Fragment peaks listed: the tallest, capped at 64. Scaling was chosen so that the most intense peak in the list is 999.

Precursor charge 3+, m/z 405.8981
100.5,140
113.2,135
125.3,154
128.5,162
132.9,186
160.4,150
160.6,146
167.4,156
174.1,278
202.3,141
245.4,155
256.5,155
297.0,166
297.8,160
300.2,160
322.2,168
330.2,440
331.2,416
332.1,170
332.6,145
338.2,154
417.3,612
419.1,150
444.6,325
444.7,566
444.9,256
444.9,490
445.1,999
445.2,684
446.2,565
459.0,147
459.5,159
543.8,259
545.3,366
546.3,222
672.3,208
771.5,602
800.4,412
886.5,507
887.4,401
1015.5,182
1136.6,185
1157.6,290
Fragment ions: z3 331.2, z4 446.2, z6 672.3, z7 800.4, z8++ 444.6, c1 174.1, c2 330.2, c3 417.3, c4 545.3, c6 771.5, c7 886.5, c8 1015.5, c9++ 543.8
Assignment: RRSQILDEAK (almost certain, 99%)
Calculated monoisotopic mass: 1214.6731 Da
From protein: ATP synthase subunit b (atpF, P0ABA2)
Residues: 82-91

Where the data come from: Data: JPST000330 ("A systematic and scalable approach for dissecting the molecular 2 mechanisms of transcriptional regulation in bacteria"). Sample: Escherichia coli. Protease for the digest: trypsin. The measurements used LTQ Orbitrap Elite as the mass spectrometer and ETD for fragmentation. Expect fragment mass errors of up to 0.5 m/z.